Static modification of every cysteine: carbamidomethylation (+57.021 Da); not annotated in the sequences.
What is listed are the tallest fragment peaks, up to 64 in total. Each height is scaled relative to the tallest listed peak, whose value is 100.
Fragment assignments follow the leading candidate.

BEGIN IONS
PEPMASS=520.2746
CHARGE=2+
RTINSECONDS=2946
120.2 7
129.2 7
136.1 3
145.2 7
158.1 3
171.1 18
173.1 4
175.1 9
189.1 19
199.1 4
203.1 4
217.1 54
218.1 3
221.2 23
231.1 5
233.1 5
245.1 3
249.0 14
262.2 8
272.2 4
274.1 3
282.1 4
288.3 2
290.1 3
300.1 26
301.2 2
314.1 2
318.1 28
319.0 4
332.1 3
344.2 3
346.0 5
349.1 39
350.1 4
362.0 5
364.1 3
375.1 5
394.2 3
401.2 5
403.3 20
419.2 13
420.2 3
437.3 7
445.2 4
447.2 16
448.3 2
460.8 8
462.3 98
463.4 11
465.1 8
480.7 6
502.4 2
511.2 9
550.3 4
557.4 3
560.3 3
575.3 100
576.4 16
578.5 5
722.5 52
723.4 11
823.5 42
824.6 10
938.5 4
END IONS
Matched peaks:
  175.1 y1
  262.2 y2
  349.1 y3
  462.3 y4
  575.3 y5
  288.3 y5++
  722.5 y6
  823.5 y7
  938.5 y8
  217.1 b2
  318.1 b3
  465.1 b4
  158.1 y1-NH3
  245.1 y2-NH3
  332.1 y3-NH3
  445.2 y4-NH3
  557.4 y5-H2O
  403.3 y7-H2O++
  460.8 y8-H2O++
  199.1 b2-H2O
  300.1 b3-H2O
  447.2 b4-H2O
  560.3 b5-H2O
  189.1 a2
  290.1 a3
  550.3 a5
  511.2 parent-H2O++
  120.2 imm F
  350.1 y3 M+1
  448.3 b4-H2O M+1
  463.4 y4 M+1
  576.4 y5 M+1
  723.4 y6 M+1
  824.6 y7 M+1
Top candidate: TDTFILSSR, 99%
Modified residues: none | Elemental formula: C45H74N12O16 | Calculated monoisotopic mass: 1038.5346 Da | Precursor mass error: +0.1 ppm | Bond coverage: 8 of 8 | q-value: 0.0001 | Protein: Large ribosomal subunit protein uL2 (rplB, A9W4Q4) | Organism: Methylorubrum extorquens | Precursor neutral mass: 1038.535 Da | Stretches of unproven order: none

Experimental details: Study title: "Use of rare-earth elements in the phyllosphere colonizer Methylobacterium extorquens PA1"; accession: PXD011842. The sample was obtained from Methylorubrum extorquens PA1. Sample details: strain: PA1; material: bacterial cells. Peptides were generated by digestion with trypsin. The instrument in this experiment was Orbitrap Fusion; ions were fragmented by HCD. The fragment scans are low resolution (about ±0.5 m/z).